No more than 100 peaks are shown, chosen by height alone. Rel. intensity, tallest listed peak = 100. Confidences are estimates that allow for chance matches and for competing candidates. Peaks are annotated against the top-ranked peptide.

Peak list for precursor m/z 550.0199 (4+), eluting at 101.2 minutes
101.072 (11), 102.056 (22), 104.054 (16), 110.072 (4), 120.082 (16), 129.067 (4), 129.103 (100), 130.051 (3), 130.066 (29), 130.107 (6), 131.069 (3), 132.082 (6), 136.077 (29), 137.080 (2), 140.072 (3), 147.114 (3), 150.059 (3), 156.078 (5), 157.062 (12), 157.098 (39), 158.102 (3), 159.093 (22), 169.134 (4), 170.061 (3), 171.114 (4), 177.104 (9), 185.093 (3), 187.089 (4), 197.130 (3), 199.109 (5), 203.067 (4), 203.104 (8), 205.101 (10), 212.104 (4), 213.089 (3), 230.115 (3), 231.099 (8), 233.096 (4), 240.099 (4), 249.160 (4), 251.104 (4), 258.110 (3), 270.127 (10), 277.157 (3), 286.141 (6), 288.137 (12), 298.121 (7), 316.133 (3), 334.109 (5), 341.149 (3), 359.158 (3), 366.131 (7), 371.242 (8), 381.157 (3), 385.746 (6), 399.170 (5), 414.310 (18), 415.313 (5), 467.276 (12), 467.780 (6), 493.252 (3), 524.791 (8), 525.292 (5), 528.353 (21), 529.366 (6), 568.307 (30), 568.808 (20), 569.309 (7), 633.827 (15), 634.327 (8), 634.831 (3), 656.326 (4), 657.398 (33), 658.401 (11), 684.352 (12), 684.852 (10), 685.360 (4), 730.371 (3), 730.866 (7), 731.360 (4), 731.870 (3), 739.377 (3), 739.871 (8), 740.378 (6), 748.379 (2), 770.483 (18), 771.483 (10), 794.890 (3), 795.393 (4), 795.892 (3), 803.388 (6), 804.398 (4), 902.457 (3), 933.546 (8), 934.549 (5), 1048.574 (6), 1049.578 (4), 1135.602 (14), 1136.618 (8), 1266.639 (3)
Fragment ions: 129.103 (a2), 157.098 (b2), 657.398 (y5), 568.307 (y9(2+)), 136.077 (imm(Y)), 102.056 (imm(E)), 159.093 (imm(W)), 528.353 (y4), 568.808 (y9(2+)+i), 414.310 (y3), 770.483 (y6), 104.054 (imm(M)), 633.827 (y10(2+)), 1135.602 (y9), 467.276 (y7(2+)), 684.352 (y11(2+)), 288.137 (int. WT), 101.072 (imm(Q)), 658.401 (y5+i), 205.101 (int. TM-28), 270.127 (int. WT-18), 684.852 (y11(2+)+i), 771.483 (y6+i), 231.099 (int. TE), 933.546 (y7), 203.104 (int. TE-28), 739.871 (y12-17(2+)), 634.327 (y10(2+)+i), 524.791 (y8(2+)), 366.131 (int. SDY), 569.309 (y9(2+)+2i), 298.121 (int. EW-18), 1048.574 (y8), 130.107 (a2+i), 286.141 (b3), 467.780 (y7(2+)+i), 740.378 (y12-17(2+)+i), 385.746 (y6(2+)), 525.292 (y8(2+)+i), 934.549 (y7+i), 334.109 (int. MSD), 415.313 (y3+i), 685.360 (y11(2+)+2i), 1049.578 (y8+i), 233.096 (int. TM), 212.104 (int. NP), 203.067 (int. SD), 249.160 (int. YL-28), 240.099 (int. EQ-18), 316.133 (int. EW), 1266.639 (y10), 213.089 (int. TE-18), 341.149 (int. ENP), 634.831 (y10(2+)+2i), 359.158 (int. TEQ), 158.102 (b2+i), 230.115 (int. QT), 147.114 (y1), 277.157 (int. YL), 739.377 (y12-18(2+)), 258.110 (int. EQ), 748.379 (y12(2+)), 137.080 (imm(Y)+i)
Assignment: GVEWTEQTMSDYLENPK(me3)K
Confidence: 0.90
PTMs: trimethylation on K17 | Precursor error: +4.4 ppm | Matched intensity: 77% | Backbone bonds with an ion: 13 of 17 | Protein: Cytochrome c (CYC1, P53698) | Precursor neutral mass: 2196.050 Da

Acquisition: Source organism: Candida albicans. Enzyme: trypsin. The measurements used LTQ Orbitrap Elite as the mass spectrometer and HCD for fragmentation.